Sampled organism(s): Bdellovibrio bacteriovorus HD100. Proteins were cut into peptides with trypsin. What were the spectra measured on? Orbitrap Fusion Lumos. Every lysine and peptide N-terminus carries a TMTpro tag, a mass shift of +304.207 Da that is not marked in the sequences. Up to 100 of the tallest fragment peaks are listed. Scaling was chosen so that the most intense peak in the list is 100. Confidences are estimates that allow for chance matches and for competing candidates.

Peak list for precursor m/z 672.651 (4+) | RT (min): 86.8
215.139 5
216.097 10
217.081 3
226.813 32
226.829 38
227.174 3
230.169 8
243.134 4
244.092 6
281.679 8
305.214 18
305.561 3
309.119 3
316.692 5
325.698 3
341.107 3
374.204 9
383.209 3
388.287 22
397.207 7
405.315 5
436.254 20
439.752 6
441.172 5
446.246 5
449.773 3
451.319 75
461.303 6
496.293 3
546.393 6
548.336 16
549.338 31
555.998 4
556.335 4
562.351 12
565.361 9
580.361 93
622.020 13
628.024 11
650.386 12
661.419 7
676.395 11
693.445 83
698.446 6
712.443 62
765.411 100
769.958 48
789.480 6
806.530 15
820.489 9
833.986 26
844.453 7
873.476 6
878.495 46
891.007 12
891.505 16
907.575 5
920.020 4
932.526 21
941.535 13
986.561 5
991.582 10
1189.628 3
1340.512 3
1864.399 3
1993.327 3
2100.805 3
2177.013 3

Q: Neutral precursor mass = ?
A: It is 2686.575 Da, since (m/z − 1.00728) × 4 gives that value.

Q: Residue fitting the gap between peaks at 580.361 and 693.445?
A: gap=113.084; residue=leucine or isoleucine (L/I); residue mass=113.084

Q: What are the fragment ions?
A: 451.319 [y1]; 580.361 [y2]; 693.445 [y3]; 806.530 [y4]; 907.575 [y5]; 436.254 [b1]; 549.338 [b2]; 650.386 [b3]; 765.411 [b4]; 878.495 [b5]; 991.582 [b6]; 712.443 [b7++]; 769.958 [b8++]; 833.986 [b9++]; 891.007 [b10++]; 941.535 [b11++]; 562.351 [y2-H2O]; 281.679 [y2-H2O++]; 932.526 [b11-H2O++]; 215.139 [int. IT]; 216.097 [int. NT]; 217.081 [int. TD]; 227.174 [int. LL]; 243.134 [int. LE]; 244.092 [int. DQ]; 546.393 [int. LK]; 548.336 [int. KD]; 661.419 [int. LKD]; 676.395 [int. KDQ]; 789.480 [int. LKDQ]; 305.214 [tag ion]; 891.505 [b10++ 13C]

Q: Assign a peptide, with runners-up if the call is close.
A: MITDLLKDQNTLLEK [0.99]

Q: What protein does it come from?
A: histidine kinase (Bd1657, Q6MMH4), residues 1 to 15.

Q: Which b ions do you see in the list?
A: b1, b2, b3, b4, b5, b6, b7, b8, b9, b10 and b11.

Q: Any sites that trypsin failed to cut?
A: The missed-cleavage count is 1, with no cut after K7.